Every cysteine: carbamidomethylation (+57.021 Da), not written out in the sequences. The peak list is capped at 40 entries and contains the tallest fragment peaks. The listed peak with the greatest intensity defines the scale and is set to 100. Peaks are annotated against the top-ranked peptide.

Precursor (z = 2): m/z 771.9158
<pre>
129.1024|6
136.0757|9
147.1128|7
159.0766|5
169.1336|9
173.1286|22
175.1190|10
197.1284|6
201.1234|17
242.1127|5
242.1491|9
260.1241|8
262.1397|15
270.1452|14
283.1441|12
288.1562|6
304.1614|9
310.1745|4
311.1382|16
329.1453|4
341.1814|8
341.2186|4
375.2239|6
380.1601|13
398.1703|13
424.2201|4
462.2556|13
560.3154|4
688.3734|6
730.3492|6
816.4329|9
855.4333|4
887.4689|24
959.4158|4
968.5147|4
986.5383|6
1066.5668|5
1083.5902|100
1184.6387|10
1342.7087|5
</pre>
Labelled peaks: y1 = 175.1190 | y5 = 560.3154 | y6 = 688.3734 | y7 = 816.4329 | y8 = 887.4689 | y9 = 986.5383 | y10 = 1083.5902 | y11 = 1184.6387 | y13 = 1342.7087 | b2 = 201.1234 | b3 = 288.1562 | y10-NH3 = 1066.5668 | b3-H2O = 270.1452 | b4-H2O = 341.1814 | a2 = 173.1286 | internal-SA = 159.0766 | internal-PV-CO = 169.1336 | internal-PV = 197.1284 | internal-SAT-H2O = 242.1127 | internal-SAT = 260.1241
Possible peptides:
* SLSATPVAQQNGTLR (99%)
PTMs: none | Theoretical neutral mass: 1541.8162 Da | Neutral mass: 1541.817 Da | Residues whose order the peaks leave open: S1-L2, N11-L14

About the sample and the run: Species in the dataset: Spodoptera frugiperda and Trichoplusia ni. Sample details: strain: Sf21; material: cells; extract: tryptic peptides, high pH reversed-phase prefractionated; method: MaxQuant Andromeda peak list, HCD FTMS. The peptides come from proteins digested with trypsin. The peak lists were processed by MaxQuant, which moves fragments of known charge to their 1+ m/z.